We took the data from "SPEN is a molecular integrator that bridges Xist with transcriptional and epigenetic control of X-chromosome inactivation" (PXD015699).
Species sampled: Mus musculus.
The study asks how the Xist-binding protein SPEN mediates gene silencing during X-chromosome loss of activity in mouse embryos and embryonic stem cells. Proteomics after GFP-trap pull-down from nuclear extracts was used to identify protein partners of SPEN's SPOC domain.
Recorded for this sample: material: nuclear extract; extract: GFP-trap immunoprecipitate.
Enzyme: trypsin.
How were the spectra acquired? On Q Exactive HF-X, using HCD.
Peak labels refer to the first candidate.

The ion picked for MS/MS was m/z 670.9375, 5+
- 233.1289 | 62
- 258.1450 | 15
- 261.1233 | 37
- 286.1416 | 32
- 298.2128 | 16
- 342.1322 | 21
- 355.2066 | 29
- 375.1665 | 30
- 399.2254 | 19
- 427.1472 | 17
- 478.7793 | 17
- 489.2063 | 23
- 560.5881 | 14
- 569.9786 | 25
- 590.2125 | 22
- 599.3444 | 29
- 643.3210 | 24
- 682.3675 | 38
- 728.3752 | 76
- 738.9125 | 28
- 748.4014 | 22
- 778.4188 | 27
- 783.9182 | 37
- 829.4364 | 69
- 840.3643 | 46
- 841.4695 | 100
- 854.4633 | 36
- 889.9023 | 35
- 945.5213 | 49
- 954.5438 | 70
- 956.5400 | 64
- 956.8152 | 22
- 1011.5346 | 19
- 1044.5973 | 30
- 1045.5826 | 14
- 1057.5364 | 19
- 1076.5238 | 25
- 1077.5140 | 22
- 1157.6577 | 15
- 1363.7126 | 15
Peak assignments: 841.4695 y(7) | 728.3752 y(6) | 954.5438 y(8) | 840.3643 b(14)-NH3 2+ | 889.9023 b(15)-NH3 2+ | 375.1665 int PYN | 599.3444 y(5) | 355.2066 y(3) | 778.4188 y(13) 2+ | 489.2063 int PYNN | 590.2125 b(5)-NH3 | 1011.5346 y(18)-H2O 2+ | 427.1472 b(4)-NH3 | 1363.7126 y(23)-H2O 2+
Peptide matches:
#1 QAEDYLYYKHVNGDVPYNNLLIEMLHAK (prob. 60%)
Measured neutral mass: 3349.651 Da